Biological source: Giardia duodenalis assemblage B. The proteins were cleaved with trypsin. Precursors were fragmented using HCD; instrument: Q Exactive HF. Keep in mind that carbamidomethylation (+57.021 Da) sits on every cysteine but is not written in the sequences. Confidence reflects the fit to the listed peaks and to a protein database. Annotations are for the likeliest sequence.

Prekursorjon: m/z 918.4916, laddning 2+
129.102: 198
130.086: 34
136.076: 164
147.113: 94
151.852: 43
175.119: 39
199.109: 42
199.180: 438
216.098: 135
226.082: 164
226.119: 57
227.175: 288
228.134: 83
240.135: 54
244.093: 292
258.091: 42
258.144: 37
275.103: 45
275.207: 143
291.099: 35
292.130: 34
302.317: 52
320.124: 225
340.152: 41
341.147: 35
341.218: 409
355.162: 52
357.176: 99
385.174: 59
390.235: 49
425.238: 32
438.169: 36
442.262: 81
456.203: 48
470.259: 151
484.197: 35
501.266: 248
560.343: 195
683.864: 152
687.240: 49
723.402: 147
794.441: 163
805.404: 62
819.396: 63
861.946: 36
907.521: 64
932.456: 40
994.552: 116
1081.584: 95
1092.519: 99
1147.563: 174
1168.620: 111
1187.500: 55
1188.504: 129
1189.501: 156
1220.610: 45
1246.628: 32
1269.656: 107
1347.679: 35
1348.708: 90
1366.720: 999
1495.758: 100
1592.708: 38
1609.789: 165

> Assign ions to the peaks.
147.113: y1, 275.207: y2, 390.235: y3, 560.343: y5, 723.402: y6, 794.441: y7, 907.521: y8, 994.552: y9, 1081.584: y10, 1168.620: y11, 1269.656: y12, 1366.720: y13, 683.864: y13++, 1495.758: y14, 1609.789: y15, 805.404: y15++, 861.946: y16++, 227.175: b2, 341.218: b3, 470.259: b4, 129.102: y1-H2O, 130.086: y1-NH3, 1348.708: y13-H2O, 199.180: a2, 442.262: a4, 199.109: int PT, 216.098: int NE-CO, 226.082: int NE-H2O, 228.134: int IN, 244.093: int NE, 292.130: int AYG, 341.147: int NEP, 357.176: int INE, 136.076: Imm-Y

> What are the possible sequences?
IINEPTSSSIAYGLDKK
Assignment confidence: secure

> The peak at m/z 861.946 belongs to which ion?
mz=861.946; ion=y16++; description=the last 16 residues (INEPTSSSIAYGLDKK), charge 2+

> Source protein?
Bip/Heat shock protein 70 / Zinc finger/ C3HC4 type (QR46_0237, A0A132P0C8), residues 203 to 219.

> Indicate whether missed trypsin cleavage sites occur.
1 altogether: after K16.